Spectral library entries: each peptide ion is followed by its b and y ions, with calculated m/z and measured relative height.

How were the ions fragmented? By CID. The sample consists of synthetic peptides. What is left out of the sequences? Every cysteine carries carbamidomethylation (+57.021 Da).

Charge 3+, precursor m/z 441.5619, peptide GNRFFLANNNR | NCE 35
BEGIN PEAKS
1) 172.072 : 2 b(2)
2) 175.119 : 4 y(1)
3) 259.128 : 13 y(4)++
4) 289.162 : 10 y(2)
5) 294.646 : 39 y(5)++
6) 311.658 : 10 b(5)++
7) 328.173 : 2 b(3)
8) 351.188 : 20 y(6)++
9) 368.200 : 55 b(6)++
10) 403.205 : 26 y(3)
11) 403.719 : 96 b(7)++
12) 424.722 : 14 y(7)++
13) 460.741 : 12 b(8)++
14) 475.241 : 5 b(4)
15) 498.257 : 2 y(8)++
16) 517.248 : 100 y(4)
17) 517.762 : 25 b(9)++
18) 574.783 : 3 b(10)++
19) 576.307 : 7 y(9)++
20) 588.285 : 69 y(5)
21) 622.310 : 19 b(5)
22) 633.329 : 1 y(10)++
23) 701.369 : 10 y(6)
24) 735.394 : 24 b(6)
25) 806.431 : 8 b(7)
END PEAKS

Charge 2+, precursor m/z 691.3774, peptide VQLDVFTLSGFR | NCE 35
BEGIN PEAKS
1) 228.134 : 23 b(2)
2) 322.187 : 5 y(2)
3) 341.218 : 10 b(3)
4) 379.209 : 32 y(3)
5) 456.245 : 13 b(4)
6) 466.241 : 48 y(4)
7) 555.314 : 36 b(5)
8) 577.814 : 3 y(10)++
9) 579.325 : 21 y(5)
10) 641.843 : 8 y(11)++
11) 680.373 : 31 y(6)
12) 702.382 : 9 b(6)
13) 803.430 : 9 b(7)
14) 827.441 : 87 y(7)
15) 916.514 : 28 b(8)
16) 926.509 : 22 y(8)
17) 1003.546 : 12 b(9)
18) 1041.536 : 48 y(9)
19) 1060.567 : 2 b(10)
20) 1154.620 : 100 y(10)
21) 1207.636 : 3 b(11)
END PEAKS

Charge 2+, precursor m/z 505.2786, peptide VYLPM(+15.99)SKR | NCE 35
BEGIN PEAKS
1) 175.119 : 2 y(1)
2) 263.139 : 51 b(2)
3) 303.214 : 1 y(2)
4) 317.671 : 17 y(5)++
5) 374.213 : 49 y(6)++
6) 376.223 : 14 b(3)
7) 390.246 : 2 y(3)
8) 455.744 : 14 y(7)++
9) 473.276 : 100 b(4)
10) 537.281 : 2 y(4)
11) 634.334 : 100 y(5)
12) 747.418 : 29 y(6)
13) 910.482 : 2 y(7)
END PEAKS

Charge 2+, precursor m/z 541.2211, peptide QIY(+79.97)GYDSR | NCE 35
BEGIN PEAKS
1) 175.119 : 4 y(1)
2) 242.150 : 6 b(2)
3) 262.151 : 97 y(2)
4) 377.178 : 100 y(3)
5) 420.650 : 32 y(6)++
6) 477.192 : 4 y(7)++
7) 485.180 : 2 b(3)
8) 597.263 : 37 y(5)
9) 820.291 : 27 b(6)
10) 840.292 : 58 y(6)
11) 953.376 : 1 y(7)
END PEAKS

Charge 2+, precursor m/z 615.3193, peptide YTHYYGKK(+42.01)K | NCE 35
BEGIN PEAKS
1) 265.118 : 1 b(2)
2) 317.218 : 4 y(2)
3) 402.177 : 10 b(3)
4) 414.734 : 1 y(6)++
5) 445.313 : 1 y(3)
6) 483.264 : 100 y(7)++
7) 502.335 : 10 y(4)
8) 533.788 : 20 y(8)++
9) 542.267 : 3 b(8)++
10) 565.241 : 9 b(4)
11) 665.398 : 24 y(5)
12) 728.304 : 5 b(5)
13) 785.325 : 2 b(6)
14) 828.461 : 34 y(6)
15) 913.420 : 1 b(7)
16) 965.520 : 9 y(7)
17) 1066.568 : 4 y(8)
18) 1083.526 : 9 b(8)
END PEAKS

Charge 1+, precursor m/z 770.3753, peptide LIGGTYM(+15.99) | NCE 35
BEGIN PEAKS
1) 329.117 : 38 y(2)
2) 430.164 : 13 y(3)
3) 442.266 : 13 b(5)
4) 487.186 : 8 y(4)
5) 544.207 : 100 y(5)
6) 605.329 : 73 b(6)
7) 657.291 : 7 y(6)
END PEAKS

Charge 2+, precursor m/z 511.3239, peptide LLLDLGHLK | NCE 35
BEGIN PEAKS
1) 227.175 : 30 b(2)
2) 260.197 : 4 y(2)
3) 284.184 : 1 y(5)++
4) 340.259 : 4 b(3)
5) 381.729 : 2 b(7)++
6) 397.256 : 4 y(3)
7) 398.240 : 29 y(7)++
8) 438.271 : 1 b(8)++
9) 454.277 : 28 y(4)
10) 455.286 : 27 b(4)
11) 567.361 : 24 y(5)
12) 568.370 : 8 b(5)
13) 682.388 : 32 y(6)
14) 762.451 : 7 b(7)
15) 795.472 : 100 y(7)
16) 875.535 : 5 b(8)
17) 908.556 : 4 y(8)
END PEAKS

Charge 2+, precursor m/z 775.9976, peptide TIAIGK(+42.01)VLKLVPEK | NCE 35
BEGIN PEAKS
1) 276.155 : 2 y(2)
2) 286.176 : 5 b(3)
3) 373.208 : 51 y(3)
4) 399.260 : 4 b(4)
5) 413.773 : 2 y(7)++
6) 456.282 : 3 b(5)
7) 472.277 : 8 y(4)
8) 483.821 : 2 b(9)++
9) 540.363 : 1 b(10)++
10) 548.360 : 2 y(9)++
11) 576.871 : 8 y(10)++
12) 585.361 : 8 y(5)
13) 589.897 : 2 b(11)++
14) 626.387 : 10 b(6)
15) 633.413 : 14 y(11)++
16) 638.424 : 12 b(12)++
17) 668.932 : 25 y(12)++
18) 702.945 : 2 b(13)++
19) 713.456 : 11 y(6)
20) 725.456 : 10 b(7)
21) 826.540 : 8 y(7)
22) 838.540 : 5 b(8)
23) 925.608 : 11 y(8)
24) 966.635 : 5 b(9)
25) 1079.719 : 19 b(10)
26) 1095.714 : 5 y(9)
27) 1152.735 : 20 y(10)
28) 1178.787 : 100 b(11)
29) 1265.819 : 5 y(11)
30) 1336.856 : 4 y(12)
31) 1404.882 : 9 b(13)
END PEAKS

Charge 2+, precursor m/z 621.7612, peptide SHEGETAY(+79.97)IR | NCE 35
BEGIN PEAKS
1) 175.119 : 1 y(1)
2) 225.098 : 70 b(2)
3) 288.203 : 5 y(2)
4) 321.130 : 2 b(6)++
5) 352.162 : 3 y(5)++
6) 354.141 : 52 b(3)
7) 356.648 : 2 b(7)++
8) 411.162 : 9 b(4)
9) 416.684 : 2 y(6)++
10) 445.194 : 1 y(7)++
11) 478.163 : 9 b(8)++
12) 509.716 : 4 y(8)++
13) 531.233 : 27 y(3)
14) 540.205 : 42 b(5)
15) 578.245 : 47 y(9)++
16) 602.270 : 31 y(4)
17) 641.253 : 13 b(6)
18) 703.317 : 56 y(5)
19) 712.290 : 17 b(7)
20) 832.360 : 10 y(6)
21) 889.382 : 100 y(7)
22) 955.319 : 11 b(8)
23) 1018.424 : 56 y(8)
24) 1068.403 : 11 b(9)
END PEAKS

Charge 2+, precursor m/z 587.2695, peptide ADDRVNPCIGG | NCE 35
BEGIN PEAKS
1) 246.145 : 3 y(3)
2) 302.098 : 3 b(3)
3) 406.175 : 1 y(4)
4) 458.199 : 1 b(4)
5) 464.701 : 7 b(8)++
6) 494.237 : 2 y(9)++
7) 503.228 : 42 y(5)
8) 521.243 : 100 b(9)++
9) 549.753 : 29 b(10)++
10) 557.268 : 6 b(5)
11) 617.271 : 3 y(6)
12) 671.311 : 42 b(6)
13) 768.363 : 1 b(7)
14) 928.394 : 8 b(8)
15) 1041.478 : 2 b(9)
END PEAKS